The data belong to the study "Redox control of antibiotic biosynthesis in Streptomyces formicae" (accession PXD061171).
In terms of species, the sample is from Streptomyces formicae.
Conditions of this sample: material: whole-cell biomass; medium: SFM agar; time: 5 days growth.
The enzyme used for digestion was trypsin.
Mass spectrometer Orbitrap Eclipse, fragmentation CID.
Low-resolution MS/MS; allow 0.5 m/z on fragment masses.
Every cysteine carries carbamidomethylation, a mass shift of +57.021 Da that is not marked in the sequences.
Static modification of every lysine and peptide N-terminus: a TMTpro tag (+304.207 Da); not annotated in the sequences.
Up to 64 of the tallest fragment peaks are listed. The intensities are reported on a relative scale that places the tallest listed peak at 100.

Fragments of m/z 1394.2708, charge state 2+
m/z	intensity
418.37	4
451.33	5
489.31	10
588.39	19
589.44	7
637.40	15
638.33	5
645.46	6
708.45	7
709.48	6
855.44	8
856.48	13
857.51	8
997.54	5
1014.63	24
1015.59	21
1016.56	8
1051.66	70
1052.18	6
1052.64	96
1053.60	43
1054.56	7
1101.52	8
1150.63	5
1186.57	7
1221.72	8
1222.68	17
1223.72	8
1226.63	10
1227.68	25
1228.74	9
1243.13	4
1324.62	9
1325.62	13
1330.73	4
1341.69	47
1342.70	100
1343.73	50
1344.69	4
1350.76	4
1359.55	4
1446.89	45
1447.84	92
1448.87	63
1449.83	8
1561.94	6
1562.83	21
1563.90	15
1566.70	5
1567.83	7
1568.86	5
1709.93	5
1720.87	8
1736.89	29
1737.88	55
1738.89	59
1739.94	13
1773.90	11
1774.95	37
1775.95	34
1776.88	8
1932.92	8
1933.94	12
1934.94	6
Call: IAVGPNGTPDDPQGIPVFAWK
Match confidence: 99%
Formula: C117[13C]14H201N27[15N]4O35 | Intensity explained: 30% | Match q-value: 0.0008 | Protein: Adenosylhomocysteinase (ahcY, A0A291Q9P7) | Residues: 94-114 | Species: Streptomyces formicae | Neutral mass: 2786.527 Da | Peptide ends: one end was not made by the enzyme
Peak assignments: b1 (418.37), y1 (451.33), b2 (489.31), b3 (588.39), b3 iso1 (589.44), y2 (637.40), y2 iso1 (638.33), b4 (645.46), y3 (708.45), y4 (855.44), b6 (856.48), b6 iso1 (857.51), b8-NH3 (997.54), b8 (1014.63), y6 (1051.66), y8 (1221.72), b10 (1226.63), b11-NH3 (1324.62), b11 (1341.69), y10 (1446.89), y11 (1561.94), b13 (1566.70), b15 (1736.89), y13 (1773.90), b17 (1932.92)